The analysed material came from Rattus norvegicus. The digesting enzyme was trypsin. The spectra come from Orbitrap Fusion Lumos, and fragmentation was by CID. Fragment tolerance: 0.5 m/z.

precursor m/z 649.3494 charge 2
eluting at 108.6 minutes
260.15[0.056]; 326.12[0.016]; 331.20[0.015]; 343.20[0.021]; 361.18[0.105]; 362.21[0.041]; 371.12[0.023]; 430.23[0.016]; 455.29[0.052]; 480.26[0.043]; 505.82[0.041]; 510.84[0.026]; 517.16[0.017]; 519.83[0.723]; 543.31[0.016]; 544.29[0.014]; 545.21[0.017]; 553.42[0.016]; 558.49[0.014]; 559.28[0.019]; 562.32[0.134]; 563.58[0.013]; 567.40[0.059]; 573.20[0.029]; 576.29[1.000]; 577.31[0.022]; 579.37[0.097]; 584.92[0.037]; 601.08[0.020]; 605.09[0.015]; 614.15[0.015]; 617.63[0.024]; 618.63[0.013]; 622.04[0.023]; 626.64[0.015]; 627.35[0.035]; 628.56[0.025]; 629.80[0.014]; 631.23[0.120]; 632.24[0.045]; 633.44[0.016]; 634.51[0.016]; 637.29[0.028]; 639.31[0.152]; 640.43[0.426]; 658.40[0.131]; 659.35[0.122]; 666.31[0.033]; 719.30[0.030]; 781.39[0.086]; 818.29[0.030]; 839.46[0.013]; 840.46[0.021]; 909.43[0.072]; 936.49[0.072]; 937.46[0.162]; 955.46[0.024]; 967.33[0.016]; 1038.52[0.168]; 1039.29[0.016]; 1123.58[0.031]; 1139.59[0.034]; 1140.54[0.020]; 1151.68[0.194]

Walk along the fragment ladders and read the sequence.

The 2+ precursor ion, m/z 649.3494, has neutral mass 1296.684 Da.

y fragments, read from the C-terminus, starting with one water and one proton (19.018):
y2 260.15: +241.13 = maybe L/I + Q; order not shown
y? 719.30: +459.15 = an unassigned stretch
y? 818.29: +98.99 = V
y? 955.46: +137.17 = H
The last y ion falls 342.23 short of MH+, which corresponds to L/I with the terminal +229.16

b ions in order from the N-terminus, measured from a proton (1.007):
b1 343.20: +342.19 = L/I with the terminal +229.16
b2 480.26: +137.06 = H
b3 579.37: +99.11 = V
b4 666.31: +86.94 = S
b5 781.39: +115.08 = D
b6 909.43: +128.04 = Q
b7 1038.52: +129.09 = E
b8 1151.68: +113.16 = L/I
Gap between the last b ion and the whole peptide (MH+, less water): 128.00 = Q

The assignment is [TMT6plex]-IHVSDQELQ, and calculation gives its mass as 1296.688 Da. The ladders do not distinguish L from I.

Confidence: almost certain
Ion assignments:
  260.15 y2
  719.30 y6
  818.29 y7
  955.46 y8
  343.20 b1
  480.26 b2
  579.37 b3
  666.31 b4
  781.39 b5
  909.43 b6
  1038.52 b7
  519.83 b7^2
  1151.68 b8
  576.29 b8^2
  371.12 y3-H2O
  937.46 y8-H2O
  562.32 b3-NH3
  1123.58 a8
  640.43 precursor-H2O^2